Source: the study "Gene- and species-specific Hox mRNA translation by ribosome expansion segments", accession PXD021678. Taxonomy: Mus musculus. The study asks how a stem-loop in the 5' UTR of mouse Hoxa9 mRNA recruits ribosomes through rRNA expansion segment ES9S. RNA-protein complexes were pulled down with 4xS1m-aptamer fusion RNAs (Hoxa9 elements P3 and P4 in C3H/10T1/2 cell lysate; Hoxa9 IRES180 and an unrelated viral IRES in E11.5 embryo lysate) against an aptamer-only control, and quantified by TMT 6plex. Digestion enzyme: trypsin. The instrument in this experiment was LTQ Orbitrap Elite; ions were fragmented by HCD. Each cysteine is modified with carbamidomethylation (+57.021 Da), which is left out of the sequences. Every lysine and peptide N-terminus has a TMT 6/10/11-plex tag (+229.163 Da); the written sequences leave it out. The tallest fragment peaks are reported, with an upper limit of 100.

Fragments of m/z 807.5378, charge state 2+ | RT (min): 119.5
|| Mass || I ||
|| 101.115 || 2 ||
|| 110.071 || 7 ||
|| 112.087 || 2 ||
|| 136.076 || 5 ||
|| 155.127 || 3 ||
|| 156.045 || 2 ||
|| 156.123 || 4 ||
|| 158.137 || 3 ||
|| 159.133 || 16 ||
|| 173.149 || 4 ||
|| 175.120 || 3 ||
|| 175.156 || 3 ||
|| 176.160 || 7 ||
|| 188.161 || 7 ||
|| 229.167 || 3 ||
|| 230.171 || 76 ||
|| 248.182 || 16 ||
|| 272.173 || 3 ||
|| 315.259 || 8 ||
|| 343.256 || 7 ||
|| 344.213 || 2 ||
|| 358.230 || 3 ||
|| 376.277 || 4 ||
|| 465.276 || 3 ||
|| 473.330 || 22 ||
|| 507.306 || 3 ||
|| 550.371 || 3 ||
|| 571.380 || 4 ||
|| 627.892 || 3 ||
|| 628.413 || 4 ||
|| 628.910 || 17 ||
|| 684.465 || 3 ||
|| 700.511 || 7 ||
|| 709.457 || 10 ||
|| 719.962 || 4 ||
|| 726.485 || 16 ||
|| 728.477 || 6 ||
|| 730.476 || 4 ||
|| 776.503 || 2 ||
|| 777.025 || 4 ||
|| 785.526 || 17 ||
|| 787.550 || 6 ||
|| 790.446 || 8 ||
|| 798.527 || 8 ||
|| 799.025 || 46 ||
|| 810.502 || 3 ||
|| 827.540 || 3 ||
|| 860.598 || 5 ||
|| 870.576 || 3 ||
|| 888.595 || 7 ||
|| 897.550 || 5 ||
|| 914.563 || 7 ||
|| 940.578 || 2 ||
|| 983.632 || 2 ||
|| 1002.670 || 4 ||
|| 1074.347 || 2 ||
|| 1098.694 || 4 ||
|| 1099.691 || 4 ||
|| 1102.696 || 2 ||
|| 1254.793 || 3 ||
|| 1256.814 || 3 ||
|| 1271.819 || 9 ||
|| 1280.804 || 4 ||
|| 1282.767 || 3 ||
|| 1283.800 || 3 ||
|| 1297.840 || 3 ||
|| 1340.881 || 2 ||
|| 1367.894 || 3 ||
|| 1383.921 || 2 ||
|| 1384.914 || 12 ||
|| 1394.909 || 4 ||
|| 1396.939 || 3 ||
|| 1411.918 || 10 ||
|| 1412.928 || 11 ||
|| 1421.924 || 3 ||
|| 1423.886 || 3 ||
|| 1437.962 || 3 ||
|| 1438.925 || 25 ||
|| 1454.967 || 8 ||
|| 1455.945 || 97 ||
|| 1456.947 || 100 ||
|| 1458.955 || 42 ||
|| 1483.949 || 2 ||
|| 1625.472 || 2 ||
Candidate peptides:
1. LKSTPRPK - 0.99
PTMs: only the fixed ones
Chemical formula: C65[13C]12H135N16[15N]3O17
Calculated monoisotopic mass: 1613.0597 Da
Error: +0.8 ppm
Matched intensity: 33%
Bonds covered: 6 of 7
Source protein: Large ribosomal subunit protein uL1 (Rpl10a, P53026)
Residues: 55-62
Organism: Mus musculus
Assignments:
376.277	y1
473.330	y2
726.485	y4
827.540	y5
914.563	y6
1271.819	y7
343.256	b1
700.511	b2
787.550	b3
888.595	b4
571.380	b6^2
709.457	y4-NH3
810.502	y5-NH3
897.550	y6-NH3
1254.793	y7-NH3
870.576	b4-H2O
315.259	a1
860.598	a4
798.527	prec-H2O^2
799.025	prec-NH3^2
112.087	Imm-R-NH3
230.171	whole tag